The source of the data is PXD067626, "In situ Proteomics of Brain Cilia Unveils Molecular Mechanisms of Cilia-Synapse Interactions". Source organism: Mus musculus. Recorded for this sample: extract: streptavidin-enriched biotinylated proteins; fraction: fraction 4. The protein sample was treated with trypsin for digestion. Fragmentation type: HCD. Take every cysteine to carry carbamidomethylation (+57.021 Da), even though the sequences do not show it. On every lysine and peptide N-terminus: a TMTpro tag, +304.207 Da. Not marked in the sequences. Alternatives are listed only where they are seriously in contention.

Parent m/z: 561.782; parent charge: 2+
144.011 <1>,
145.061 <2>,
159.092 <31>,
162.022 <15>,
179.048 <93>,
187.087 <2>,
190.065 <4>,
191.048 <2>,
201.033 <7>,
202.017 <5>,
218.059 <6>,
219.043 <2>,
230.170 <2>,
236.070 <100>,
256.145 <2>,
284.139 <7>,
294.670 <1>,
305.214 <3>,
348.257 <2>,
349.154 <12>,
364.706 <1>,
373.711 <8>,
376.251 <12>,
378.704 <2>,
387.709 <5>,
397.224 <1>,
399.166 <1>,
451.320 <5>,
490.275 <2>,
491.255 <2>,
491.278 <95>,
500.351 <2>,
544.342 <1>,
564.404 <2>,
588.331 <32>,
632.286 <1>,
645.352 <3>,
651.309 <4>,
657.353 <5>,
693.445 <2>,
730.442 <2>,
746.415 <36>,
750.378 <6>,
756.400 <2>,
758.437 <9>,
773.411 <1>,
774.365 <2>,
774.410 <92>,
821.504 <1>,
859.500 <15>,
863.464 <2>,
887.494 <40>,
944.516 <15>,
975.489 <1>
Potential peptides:
1) ADPWLGC (0.99)
Formula: C44[13C]7H76N10[15N]2O14S | Intensity explained: 85% | Bonds covered: 6 of 6 | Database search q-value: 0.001 | Precursor neutral mass: 1121.549 Da
Peak annotations:
* 179.05 = y1
* 236.07 = y2
* 349.15 = y3
* 632.29 = y5
* 376.25 = b1
* 491.28 = b2
* 588.33 = b3
* 774.41 = b4
* 887.49 = b5
* 944.52 = b6
* 218.06 = y2-18
* 756.40 = b4-18
* 348.26 = a1
* 746.42 = a4
* 859.50 = a5
* 256.15 = internal-PW-28
* 284.14 = internal-PW
* 397.22 = internal-PWL
* 399.17 = internal-DPW
* 159.09 = imm. W
* 305.21 = cleaved tag